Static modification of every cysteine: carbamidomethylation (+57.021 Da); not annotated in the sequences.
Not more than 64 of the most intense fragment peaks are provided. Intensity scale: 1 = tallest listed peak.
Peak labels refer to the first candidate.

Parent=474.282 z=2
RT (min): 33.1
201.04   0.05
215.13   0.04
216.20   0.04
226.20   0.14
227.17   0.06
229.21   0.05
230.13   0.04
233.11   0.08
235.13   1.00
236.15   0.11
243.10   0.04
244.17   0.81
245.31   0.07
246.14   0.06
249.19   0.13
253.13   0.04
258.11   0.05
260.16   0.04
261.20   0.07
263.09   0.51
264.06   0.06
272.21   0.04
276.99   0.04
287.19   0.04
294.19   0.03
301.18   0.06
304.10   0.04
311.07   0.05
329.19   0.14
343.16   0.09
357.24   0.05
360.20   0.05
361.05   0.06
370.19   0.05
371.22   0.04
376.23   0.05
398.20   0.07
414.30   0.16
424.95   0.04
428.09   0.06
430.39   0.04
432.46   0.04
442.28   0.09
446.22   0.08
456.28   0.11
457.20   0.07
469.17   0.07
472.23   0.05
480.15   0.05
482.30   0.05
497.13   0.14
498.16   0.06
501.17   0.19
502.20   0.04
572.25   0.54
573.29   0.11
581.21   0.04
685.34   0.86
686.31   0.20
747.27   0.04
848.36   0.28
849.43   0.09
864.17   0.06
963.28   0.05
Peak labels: y2 (244.17), y3 (357.24), y4 (414.30), y5 (501.17), y6 (572.25), y7 (685.34), y7(2+) (343.16), y8 (848.36), b2 (263.09), b3 (376.23), a2 (235.13), y5 M+1 (502.20), y6 M+1 (573.29), y8 M+1 (849.43)
First choice: VYIASGLPK
Reliability: secure
Could also be: none close
Modifications: none | Calculated mass: 946.5488 Da | Matched intensity: 60% | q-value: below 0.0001 | Source protein: Ribosomal RNA small subunit methyltransferase E (rsmE, P54461) | Residues: 81-89 | Species: Bacillus subtilis | Observed mass: 946.549 Da

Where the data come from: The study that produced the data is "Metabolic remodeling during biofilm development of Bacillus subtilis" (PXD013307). The material is from Bacillus subtilis subsp. subtilis NCIB 3610 = ATCC 6051 = DSM 10. The digesting enzyme was trypsin. Spectra were acquired by HCD fragmentation. Fragment tolerance: 0.5 m/z.